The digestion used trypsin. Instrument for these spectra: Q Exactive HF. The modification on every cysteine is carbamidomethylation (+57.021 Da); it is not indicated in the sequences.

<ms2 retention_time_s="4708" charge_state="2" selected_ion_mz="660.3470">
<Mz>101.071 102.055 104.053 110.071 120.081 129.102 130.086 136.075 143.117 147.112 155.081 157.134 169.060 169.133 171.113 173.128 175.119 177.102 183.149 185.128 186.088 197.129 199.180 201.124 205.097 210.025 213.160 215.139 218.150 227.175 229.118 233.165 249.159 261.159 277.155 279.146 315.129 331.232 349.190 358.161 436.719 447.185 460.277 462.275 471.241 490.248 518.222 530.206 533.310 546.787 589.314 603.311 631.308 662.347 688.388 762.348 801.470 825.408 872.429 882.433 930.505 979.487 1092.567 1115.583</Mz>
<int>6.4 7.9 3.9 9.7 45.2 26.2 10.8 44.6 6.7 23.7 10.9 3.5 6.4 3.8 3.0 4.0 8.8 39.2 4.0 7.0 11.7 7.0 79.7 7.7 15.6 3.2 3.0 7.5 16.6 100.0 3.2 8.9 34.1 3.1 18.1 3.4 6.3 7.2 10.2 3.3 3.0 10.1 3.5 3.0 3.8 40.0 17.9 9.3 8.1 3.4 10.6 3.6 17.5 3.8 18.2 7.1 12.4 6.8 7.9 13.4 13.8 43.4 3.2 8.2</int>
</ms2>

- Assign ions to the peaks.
  147.112 [y1 +K] | 218.150 [y2 +A] | 331.232 [y3 +L] | 460.277 [y4 +E] | 589.314 [y5 +E] | 688.388 [y6 +V] | 801.470 [y7 +I] | 930.505 [y8 +E] | 1115.583 [y10 +GQ] | 205.097 [b2 +GF] | 129.102 [y1-H2O] | 130.086 [y1-NH3] | 201.124 [y2-NH3] | 177.102 [a2] | 315.129 [internal-GQE] | 358.161 [internal-VEE] | 471.241 [internal-EIVE] | 101.071 [imm Q] | 102.055 [imm E] | 120.081 [imm F]

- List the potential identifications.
  GFGQEIVEELAK - 0.99

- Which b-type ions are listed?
  b2.